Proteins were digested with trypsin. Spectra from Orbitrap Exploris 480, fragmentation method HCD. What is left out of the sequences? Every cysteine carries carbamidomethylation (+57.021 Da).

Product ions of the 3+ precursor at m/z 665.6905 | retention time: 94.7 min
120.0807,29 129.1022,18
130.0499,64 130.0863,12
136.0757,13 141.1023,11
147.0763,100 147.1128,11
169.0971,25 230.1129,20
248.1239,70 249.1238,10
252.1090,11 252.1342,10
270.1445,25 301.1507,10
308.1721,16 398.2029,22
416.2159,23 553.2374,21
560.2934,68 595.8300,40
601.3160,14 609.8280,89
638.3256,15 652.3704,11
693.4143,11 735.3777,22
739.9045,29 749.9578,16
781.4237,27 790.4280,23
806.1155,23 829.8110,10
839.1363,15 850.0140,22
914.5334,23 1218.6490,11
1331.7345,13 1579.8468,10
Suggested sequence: LGHNNWLRQVLFTPATQ (secure)
Mods: none
Monoisotopic mass: 1994.0486 Da
Error: +0.5 ppm
Matched intensity: 72%
Cleavages seen: 8 of 16
Neutral mass: 1994.050 Da
Marked peaks: 147.0763 y1+, 248.1239 y2+, 416.2159 y4+, 308.1721 b3+, 560.2934 b9++, 1218.6490 b10+, 609.8280 b10++, 1331.7345 b11+, 739.9045 b12++, 1579.8468 b13+, 790.4280 b13++, 130.0499 y1-NH3+, 230.1129 y2-H2O+, 301.1507 y3-H2O+, 398.2029 y4-H2O+, 601.3160 b10-NH3++, 781.4237 b13-H2O++, 141.1023 int. PA-CO, 169.0971 int. PA, 249.1238 int. FT, 252.1090 int. HN, 252.1342 int. TPA-H2O, 270.1445 int. TPA, 120.0807 imm(F)